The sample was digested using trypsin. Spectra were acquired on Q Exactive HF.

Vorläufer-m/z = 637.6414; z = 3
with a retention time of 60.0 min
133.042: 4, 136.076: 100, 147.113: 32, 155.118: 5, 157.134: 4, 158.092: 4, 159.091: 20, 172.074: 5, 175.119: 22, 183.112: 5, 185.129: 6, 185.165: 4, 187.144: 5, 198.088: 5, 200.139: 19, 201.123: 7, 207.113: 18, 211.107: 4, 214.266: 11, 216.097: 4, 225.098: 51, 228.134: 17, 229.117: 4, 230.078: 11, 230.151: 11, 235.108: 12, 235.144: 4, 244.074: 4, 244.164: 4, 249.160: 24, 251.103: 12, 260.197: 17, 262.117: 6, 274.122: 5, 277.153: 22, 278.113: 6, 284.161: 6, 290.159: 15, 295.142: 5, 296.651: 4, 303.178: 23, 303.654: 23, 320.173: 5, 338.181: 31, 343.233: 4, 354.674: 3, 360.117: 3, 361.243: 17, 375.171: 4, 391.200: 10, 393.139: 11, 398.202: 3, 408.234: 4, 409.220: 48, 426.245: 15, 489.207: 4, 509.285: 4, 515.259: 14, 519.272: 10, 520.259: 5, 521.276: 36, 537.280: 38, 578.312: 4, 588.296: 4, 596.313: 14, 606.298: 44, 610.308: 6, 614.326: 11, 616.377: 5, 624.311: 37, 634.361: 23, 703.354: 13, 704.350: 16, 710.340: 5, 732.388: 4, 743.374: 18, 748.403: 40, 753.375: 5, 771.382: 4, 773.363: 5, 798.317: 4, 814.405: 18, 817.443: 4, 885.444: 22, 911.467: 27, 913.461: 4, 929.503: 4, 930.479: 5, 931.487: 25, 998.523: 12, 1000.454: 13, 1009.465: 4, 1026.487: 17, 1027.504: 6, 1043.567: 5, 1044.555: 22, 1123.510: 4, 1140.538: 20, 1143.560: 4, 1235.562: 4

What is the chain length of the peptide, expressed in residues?
Length: 16 residues.

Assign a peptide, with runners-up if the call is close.
HSLAQSFNDYNLC[Carbamidomethyl]TIK 99%

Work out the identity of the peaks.
136.076 = imm Y; 225.098 = b2; 409.220 = b4; 606.298 = b6-H2O; 748.403 = y6; 537.280 = b5; 624.311 = b6; 521.276 = y4; 147.113 = y1; 338.181 = b3; 911.467 = y7; 634.361 = y5; 303.654 = b6-H2O^2+; 1140.538 = y9; 200.139 = int NL-CO; 207.113 = int SF-CO; 361.243 = y3; 260.197 = y2; 1026.487 = y8; 228.134 = int NL; 596.313 = a6; 1000.454 = b9; 235.108 = int SF; 393.139 = int NDY; 230.078 = int ND; 391.200 = int YNL; 519.272 = b5-H2O; 201.123 = int SL; 262.117 = int FN; 185.129 = int LA; 278.113 = int YN; 274.122 = int LC[Carbamidomethyl]; 198.088 = int QS-H2O; 753.375 = b7-H2O; 183.112 = int SL-H2O; 320.173 = b3-H2O; 1123.510 = y9-NH3; 157.134 = int LA-CO; 771.382 = b7; 343.233 = y3-H2O; 133.042 = imm C(cam); 1009.465 = y8-NH3; 375.171 = int LC[Carbamidomethyl]T; 216.097 = int QS; 509.285 = a5
Looks chimeric with: YLIAAEVPDAGR [z=2] - 175.119 = y1; 277.153 = b2; 303.178 = y3; 515.259 = y5; 614.326 = y6; 743.374 = y7; 814.405 = y8; 885.444 = y9; 998.523 = y10